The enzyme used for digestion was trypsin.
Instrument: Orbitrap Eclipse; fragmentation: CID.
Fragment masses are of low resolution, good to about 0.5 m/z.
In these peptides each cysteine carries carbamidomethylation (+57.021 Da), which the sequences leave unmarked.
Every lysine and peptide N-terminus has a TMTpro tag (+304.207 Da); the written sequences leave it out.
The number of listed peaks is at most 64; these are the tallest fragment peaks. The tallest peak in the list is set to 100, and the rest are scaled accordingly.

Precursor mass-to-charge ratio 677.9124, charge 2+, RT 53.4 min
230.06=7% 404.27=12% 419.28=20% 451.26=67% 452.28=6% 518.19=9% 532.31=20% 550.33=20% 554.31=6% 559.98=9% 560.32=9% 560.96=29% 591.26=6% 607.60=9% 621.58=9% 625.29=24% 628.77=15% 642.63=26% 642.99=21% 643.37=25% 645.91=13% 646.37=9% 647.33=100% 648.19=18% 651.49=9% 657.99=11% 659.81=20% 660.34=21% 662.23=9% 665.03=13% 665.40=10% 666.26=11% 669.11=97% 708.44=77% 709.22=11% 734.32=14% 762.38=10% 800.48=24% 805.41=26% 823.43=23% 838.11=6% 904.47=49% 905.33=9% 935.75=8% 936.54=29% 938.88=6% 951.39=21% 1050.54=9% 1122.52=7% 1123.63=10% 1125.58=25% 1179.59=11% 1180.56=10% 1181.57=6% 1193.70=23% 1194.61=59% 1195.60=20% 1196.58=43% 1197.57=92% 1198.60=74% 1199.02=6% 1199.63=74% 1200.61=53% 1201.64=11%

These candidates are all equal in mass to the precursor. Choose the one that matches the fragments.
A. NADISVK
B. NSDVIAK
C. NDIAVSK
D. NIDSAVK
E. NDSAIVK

Answer: D (NIDSAVK).

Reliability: 99%
Ions assigned:
419.28	b1
451.26	y1
452.28	y1+i
532.31	b2
550.33	y2
647.33	b3
648.19	b3+i
669.11	precursor-H2O(2+)
708.44	y4
734.32	b4
805.41	b5
823.43	y5
904.47	b6
905.33	b6+i
936.54	y6